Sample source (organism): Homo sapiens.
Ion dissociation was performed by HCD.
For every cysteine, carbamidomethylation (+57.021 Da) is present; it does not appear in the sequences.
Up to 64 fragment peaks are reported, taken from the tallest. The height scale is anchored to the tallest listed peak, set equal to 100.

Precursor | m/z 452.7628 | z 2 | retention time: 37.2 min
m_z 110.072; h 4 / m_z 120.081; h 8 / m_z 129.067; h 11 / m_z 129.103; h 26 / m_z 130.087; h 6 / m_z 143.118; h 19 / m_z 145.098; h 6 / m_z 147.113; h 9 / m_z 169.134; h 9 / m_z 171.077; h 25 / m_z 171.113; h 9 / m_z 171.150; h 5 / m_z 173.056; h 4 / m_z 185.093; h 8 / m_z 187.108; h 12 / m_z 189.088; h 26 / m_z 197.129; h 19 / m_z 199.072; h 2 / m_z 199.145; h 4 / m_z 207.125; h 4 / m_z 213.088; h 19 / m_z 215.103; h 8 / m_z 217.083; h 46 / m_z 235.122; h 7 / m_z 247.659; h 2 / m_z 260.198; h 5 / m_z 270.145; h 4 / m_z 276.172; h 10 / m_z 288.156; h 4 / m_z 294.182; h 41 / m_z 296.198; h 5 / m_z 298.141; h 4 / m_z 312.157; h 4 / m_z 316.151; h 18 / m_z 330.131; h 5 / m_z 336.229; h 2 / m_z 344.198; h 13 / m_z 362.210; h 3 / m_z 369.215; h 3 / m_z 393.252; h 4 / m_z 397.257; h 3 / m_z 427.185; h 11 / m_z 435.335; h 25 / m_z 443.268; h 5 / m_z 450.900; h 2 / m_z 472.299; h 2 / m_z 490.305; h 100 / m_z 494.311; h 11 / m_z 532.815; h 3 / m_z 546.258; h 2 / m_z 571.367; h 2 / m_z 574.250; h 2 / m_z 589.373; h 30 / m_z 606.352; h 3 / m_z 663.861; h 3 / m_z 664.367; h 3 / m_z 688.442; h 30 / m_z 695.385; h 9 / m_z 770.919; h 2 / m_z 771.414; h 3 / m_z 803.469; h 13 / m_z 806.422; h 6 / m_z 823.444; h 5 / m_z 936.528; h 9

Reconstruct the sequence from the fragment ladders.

Since the precursor at m/z 452.7628 has charge 2+, its neutral mass is 903.511 Da.

y series read C-terminus first; origin at water plus a proton (19.018):
y1 147.113: +128.095 = K
y2 294.182: +147.069 = F
y3 393.252: +99.070 = V
y4 490.305: +97.053 = P
y5 589.373: +99.068 = V
y6 688.442: +99.069 = V
y7 803.469: +115.027 = D
From the last y ion up to MH+: 101.05 = T

b series read N-terminus first; origin at a proton (1.007):
b2 217.083: +216.076 = possibly D + T, or E + S (order not shown)
b3 316.151: +99.068 = V

Match = TDVVPVFK, mass (calc.) = 903.507 Da.

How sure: 99%
Peak labels: [(120.08, "Imm-F"), (129.10, "y1-H2O+"), (130.09, "y1-NH3+"), (147.11, "y1+"), (169.13, "int(VP-CO)"), (171.15, "int(VV-CO)"), (187.11, "int(DV-CO)"), (189.09, "a2+"), (197.13, "int(VP)"), (199.07, "b2-H2O+"), (199.15, "int(VV)"), (215.10, "int(DV)"), (217.08, "b2+"), (276.17, "y2-H2O+"), (288.16, "a3+"), (294.18, "y2+"), (296.20, "int(VVP)"), (298.14, "b3-H2O+"), (316.15, "b3+"), (344.20, "int(PVF)"), (393.25, "y3+"), (443.27, "int(VPVF)"), (490.31, "y4+"), (589.37, "y5+"), (688.44, "y6+"), (803.47, "y7+")]